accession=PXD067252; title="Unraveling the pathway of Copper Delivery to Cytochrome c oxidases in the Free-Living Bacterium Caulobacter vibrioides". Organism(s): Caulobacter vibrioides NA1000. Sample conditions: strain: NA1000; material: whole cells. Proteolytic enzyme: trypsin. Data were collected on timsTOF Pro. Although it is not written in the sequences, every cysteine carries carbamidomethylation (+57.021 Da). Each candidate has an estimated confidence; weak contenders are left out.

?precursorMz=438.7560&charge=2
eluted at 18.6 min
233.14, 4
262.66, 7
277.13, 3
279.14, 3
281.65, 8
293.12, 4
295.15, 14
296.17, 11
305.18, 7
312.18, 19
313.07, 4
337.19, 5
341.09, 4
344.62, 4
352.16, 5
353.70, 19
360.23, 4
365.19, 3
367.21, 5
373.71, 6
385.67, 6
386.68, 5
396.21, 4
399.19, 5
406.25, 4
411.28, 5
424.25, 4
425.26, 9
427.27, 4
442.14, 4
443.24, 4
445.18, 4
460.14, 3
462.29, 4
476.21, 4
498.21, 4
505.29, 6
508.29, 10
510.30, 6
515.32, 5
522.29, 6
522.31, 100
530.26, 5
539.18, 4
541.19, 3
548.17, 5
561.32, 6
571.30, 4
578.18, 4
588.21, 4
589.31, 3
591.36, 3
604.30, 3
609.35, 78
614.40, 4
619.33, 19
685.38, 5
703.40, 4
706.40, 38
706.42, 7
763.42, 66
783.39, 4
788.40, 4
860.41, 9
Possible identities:
1) LGPSPIHR 0.99
PTMs: none
Share of listed intensity explained: 60%
Peaks accounted for: 522.31 -> y4, 609.35 -> y5, 763.42 -> y7, 706.40 -> y6, 353.70 -> y6++, 312.18 -> y2, 295.15 -> y2-NH3, 296.17 -> y5-H2O++, 425.26 -> y3, 305.18 -> y5++, 373.71 -> y7-NH3++, 505.29 -> y4-NH3, 337.19 -> b4-H2O